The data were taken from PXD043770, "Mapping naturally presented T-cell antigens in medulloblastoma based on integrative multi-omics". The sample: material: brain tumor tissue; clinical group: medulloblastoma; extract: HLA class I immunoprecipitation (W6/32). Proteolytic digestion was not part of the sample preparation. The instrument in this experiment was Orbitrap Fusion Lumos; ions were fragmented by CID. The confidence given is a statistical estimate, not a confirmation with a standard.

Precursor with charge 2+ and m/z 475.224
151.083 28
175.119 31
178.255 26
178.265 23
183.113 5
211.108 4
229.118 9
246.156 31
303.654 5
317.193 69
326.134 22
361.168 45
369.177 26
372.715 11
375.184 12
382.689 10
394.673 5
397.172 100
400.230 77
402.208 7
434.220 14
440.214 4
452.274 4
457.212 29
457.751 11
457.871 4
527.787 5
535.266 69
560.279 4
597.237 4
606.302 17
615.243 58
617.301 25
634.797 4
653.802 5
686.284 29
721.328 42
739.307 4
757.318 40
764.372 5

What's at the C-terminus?
It is arginine (R).

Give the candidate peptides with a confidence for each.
{"EVDAAM[+15.9949]AAR": "99%"}

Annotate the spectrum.
175.119 y1
211.108 b2-H2O
229.118 b2
246.156 y2
303.654 y6^2+
317.193 y3
326.134 b3-H2O
361.168 y7^2+
397.172 b4-H2O
400.230 y4-CH4SO
535.266 y5
606.302 y6
615.243 b6-H2O
686.284 b7-H2O
721.328 y7
757.318 b8-H2O

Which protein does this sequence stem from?
Heterogeneous nuclear ribonucleoproteins A2/B1 (HNRNPA2B1, P22626), residues 74 to 82.

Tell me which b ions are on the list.
b2.